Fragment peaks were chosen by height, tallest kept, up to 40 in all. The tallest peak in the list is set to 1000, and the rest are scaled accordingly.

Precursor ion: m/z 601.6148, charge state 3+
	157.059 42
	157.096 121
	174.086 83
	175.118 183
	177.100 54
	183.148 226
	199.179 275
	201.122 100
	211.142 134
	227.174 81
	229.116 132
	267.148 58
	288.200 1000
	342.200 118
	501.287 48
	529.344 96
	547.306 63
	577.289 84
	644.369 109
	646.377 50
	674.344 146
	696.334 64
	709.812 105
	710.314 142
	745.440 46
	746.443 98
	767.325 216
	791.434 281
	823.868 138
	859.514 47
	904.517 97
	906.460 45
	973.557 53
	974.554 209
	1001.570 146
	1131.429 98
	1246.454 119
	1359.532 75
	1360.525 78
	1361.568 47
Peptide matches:
#1 GVIDAFEFNNPSSDLR + a sodium ion in place of a proton (+21.982 Da) (site open) | 0.40
Peak annotations: y1 at 175.118; y2 at 288.200; y5 at 577.289; y6 at 674.344; y12 2+ at 709.812; y13 2+ at 767.325; y14 2+ at 823.868; b2 at 157.096; y12 2+ isotope at 710.314

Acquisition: Proteins were proteolysed with trypsin. Instrument of acquisition: Q Exactive.